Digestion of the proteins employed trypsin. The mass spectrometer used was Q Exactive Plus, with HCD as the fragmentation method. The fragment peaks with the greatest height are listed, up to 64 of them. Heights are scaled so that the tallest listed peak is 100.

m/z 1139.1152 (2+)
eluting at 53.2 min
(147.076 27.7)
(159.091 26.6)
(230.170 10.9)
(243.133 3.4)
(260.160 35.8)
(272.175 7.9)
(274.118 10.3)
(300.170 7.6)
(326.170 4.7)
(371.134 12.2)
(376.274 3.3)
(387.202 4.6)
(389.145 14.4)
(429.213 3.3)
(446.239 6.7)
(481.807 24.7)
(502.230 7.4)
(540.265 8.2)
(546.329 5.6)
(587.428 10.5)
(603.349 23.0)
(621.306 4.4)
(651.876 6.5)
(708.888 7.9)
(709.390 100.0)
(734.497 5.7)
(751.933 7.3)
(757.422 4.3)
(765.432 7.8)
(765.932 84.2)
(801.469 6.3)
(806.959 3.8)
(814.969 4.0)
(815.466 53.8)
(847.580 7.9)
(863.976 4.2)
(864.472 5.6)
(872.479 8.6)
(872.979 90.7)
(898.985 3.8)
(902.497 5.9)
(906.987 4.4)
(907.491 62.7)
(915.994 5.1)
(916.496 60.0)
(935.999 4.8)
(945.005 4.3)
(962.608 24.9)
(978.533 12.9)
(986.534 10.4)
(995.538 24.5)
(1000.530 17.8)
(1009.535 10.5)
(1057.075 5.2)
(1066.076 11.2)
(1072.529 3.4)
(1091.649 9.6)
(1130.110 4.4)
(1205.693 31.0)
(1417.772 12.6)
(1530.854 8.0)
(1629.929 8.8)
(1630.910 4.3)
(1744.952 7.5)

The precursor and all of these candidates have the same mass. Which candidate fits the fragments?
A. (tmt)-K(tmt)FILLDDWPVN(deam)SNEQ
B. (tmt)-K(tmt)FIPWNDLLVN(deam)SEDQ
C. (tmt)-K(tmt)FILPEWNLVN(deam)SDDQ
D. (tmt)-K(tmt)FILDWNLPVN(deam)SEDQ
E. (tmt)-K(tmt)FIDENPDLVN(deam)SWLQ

Answer: E ((tmt)-K(tmt)FIDENPDLVN(deam)SWLQ).

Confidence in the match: confident
Ion assignments:
147.076	y1+
260.160	y2+
446.239	y3+
1072.529	y9+
587.428	b1+
734.497	b2+
847.580	b3+
962.608	b4+
1091.649	b5+
1205.693	b6+
651.876	b7++
1417.772	b8+
709.390	b8++
1530.854	b9+
765.932	b9++
1629.929	b10+
815.466	b10++
1744.952	b11+
872.979	b11++
916.496	b12++
1009.535	b13++
1066.076	b14++
243.133	y2-NH3+
429.213	y3-NH3+
757.422	b9-NH3++
806.959	b10-NH3++
863.976	b11-H2O++
864.472	b11-NH3++
907.491	b12-H2O++
1000.530	b13-H2O++
1057.075	b14-H2O++
1130.110	precursor-H2O++
272.175	WL-CO internal
274.118	SW internal
300.170	WL internal
326.170	PDL internal
371.134	N(deam)SW-H2O internal
387.202	SWL internal
389.145	N(deam)SW internal
502.230	N(deam)SWL internal
540.265	PDLVN(deam) internal
159.091	imm W
230.170	tag ion